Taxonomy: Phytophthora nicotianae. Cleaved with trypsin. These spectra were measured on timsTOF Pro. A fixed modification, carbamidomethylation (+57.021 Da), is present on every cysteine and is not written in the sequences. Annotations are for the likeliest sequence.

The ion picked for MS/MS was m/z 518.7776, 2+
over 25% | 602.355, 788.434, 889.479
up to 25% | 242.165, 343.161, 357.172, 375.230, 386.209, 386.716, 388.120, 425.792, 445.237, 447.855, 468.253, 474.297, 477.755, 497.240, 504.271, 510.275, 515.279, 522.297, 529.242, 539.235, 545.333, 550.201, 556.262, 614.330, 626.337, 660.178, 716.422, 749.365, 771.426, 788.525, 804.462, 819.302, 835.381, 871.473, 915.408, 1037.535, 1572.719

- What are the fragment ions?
  internal GAVD = 343.161, y3+ = 375.230, y7-NH3++ = 386.209, y8++ = 445.237, y4+ = 474.297, parent-NH3++ = 510.275, y5+ = 545.333, y6+ = 602.355, y7+ = 788.434, y8-H2O+ = 871.473, y8+ = 889.479

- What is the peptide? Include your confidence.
  FTWGAVDLK
Reliability: 0.99
Could also be: none in contention

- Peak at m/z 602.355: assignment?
  m/z 602.355 is identified as y6+, representing the last 6 residues (GAVDLK), charge 1+.